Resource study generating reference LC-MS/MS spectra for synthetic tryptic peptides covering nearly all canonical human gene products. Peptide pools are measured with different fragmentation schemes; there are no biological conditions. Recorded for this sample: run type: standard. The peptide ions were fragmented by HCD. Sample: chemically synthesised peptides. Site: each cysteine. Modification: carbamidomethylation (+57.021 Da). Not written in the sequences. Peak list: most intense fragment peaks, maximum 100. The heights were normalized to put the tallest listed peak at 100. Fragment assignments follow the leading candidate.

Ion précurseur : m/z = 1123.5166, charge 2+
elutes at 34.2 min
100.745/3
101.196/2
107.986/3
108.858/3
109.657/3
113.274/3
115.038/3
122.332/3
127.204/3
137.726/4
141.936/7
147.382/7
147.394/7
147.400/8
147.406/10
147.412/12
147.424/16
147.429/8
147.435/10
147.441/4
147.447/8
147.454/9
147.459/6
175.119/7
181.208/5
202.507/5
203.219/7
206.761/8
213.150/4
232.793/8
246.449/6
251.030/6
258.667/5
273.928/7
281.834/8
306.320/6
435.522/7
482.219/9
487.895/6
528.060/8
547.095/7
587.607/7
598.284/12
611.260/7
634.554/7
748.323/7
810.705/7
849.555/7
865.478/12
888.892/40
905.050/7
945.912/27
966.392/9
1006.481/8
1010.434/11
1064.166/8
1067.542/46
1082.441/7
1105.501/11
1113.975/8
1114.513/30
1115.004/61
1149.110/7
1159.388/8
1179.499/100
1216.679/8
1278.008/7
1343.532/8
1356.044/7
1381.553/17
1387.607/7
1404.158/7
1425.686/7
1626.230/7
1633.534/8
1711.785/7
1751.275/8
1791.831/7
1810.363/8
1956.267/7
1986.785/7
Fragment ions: 175.119: y1 +R | 482.219: y3 +FC | 611.260: y4 +E | 748.323: y5 +H | 1082.441: y8 +GNY | 1179.499: y9 +P | 1381.553: y11 +SD | 888.892: y15 2+ | 945.912: y16 2+ +N | 1010.434: y17 2+ +E | 865.478: b8 | 1067.542: b10 +SD | 1114.513: prec-H2O 2+ | 1115.004: prec-NH3 2+ | 598.284: PQGLSD internal
Candidate peptides:
  ILENPQGLSDPGNYHEFCR (confidence 99%)
Modified residues: only the fixed ones
Formula: C97H144N28O32S
Theoretical neutral mass: 2245.0222 Da